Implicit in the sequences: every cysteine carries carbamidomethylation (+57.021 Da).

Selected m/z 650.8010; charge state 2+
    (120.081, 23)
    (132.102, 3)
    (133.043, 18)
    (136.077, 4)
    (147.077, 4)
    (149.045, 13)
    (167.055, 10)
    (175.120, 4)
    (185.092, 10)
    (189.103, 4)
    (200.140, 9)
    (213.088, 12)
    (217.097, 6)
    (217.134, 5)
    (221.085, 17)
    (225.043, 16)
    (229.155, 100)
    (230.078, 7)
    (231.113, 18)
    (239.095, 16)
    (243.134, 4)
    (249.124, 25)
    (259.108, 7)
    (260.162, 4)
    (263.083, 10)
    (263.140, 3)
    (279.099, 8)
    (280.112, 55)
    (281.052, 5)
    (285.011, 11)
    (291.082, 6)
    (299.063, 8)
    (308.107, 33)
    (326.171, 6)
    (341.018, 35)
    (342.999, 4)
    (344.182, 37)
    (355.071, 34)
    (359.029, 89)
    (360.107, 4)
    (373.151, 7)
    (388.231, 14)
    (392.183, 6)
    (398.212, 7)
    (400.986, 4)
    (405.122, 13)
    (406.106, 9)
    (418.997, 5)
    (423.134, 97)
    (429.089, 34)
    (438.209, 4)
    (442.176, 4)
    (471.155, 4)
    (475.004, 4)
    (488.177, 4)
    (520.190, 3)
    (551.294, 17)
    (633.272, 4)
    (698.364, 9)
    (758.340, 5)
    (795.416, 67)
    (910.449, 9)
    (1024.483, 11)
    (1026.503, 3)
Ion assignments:
ion	m/z
y1 +R	175.120
y4 +GGV	388.231
y5 +Y	551.294
y6 +F	698.364
y7 +P	795.416
y7 2+	398.212
y8 +D	910.449
y9 +N	1024.483
b2-H2O	259.108
b3-H2O	373.151
b4-H2O	488.177
a2	249.124
imm. F	120.081
imm. Y	136.077
Top hit: EFNDPFYGGVR (very strong)
Modified residues: none
Chemical formula: C60H81N15O18
Matched intensity: 20%
Bond coverage: 7 of 10
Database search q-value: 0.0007
Protein match: Claudin (cldn15la, B8JLG4)
Position in protein: 145-155
Protein's organism: Danio rerio
Cleavage: one end was not made by the enzyme
Order not shown by the fragments: E1-F2, G8-V10

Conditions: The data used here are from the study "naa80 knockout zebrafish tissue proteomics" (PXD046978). In terms of species, the sample is from Danio rerio. Tissue lysis in NP-40 buffer, reduction/alkylation, protein aggregation capture on magnetic beads, trypsin/LysC digestion, C18 desalting; nanoLC 50 cm C18, 195 min gradient, Orbitrap Exploris 480 DDA Top15 HCD. Recorded for this sample: material: gut; genotype: wild type. Proteins were subjected to digestion with trypsin. Instrument = Orbitrap Exploris 480; fragmentation = HCD.